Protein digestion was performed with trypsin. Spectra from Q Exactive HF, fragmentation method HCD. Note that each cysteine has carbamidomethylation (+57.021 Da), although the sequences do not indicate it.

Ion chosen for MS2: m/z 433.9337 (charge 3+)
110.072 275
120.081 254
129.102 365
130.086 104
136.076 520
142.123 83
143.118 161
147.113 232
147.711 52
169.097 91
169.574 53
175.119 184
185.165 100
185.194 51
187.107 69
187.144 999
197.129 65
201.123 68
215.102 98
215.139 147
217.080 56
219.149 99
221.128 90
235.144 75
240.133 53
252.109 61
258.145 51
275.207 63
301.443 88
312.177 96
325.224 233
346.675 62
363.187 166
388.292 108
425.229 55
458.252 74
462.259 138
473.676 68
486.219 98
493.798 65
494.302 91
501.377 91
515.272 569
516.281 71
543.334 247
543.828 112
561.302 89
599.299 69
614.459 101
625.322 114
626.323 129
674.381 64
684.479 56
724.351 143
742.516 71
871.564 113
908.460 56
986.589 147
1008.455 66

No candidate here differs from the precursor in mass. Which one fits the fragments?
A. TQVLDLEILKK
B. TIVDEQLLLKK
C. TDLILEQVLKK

Result: B, TIVDEQLLLKK. Ion types: b and y; matched: 4 for A, 11 for B and 4 for C.

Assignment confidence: near certain, 99%
Explained peaks:
y1-H2O+	129.102
y1-NH3+	130.086
y1+	147.113
a2+	187.144
b2-H2O+	197.129
b2+	215.139
y2+	275.207
y3+	388.292
int(DEQL)	486.219
y8++	493.798
y4+	501.377
y9++	543.334
y5+	614.459
y6+	742.516
y7+	871.564
y8+	986.589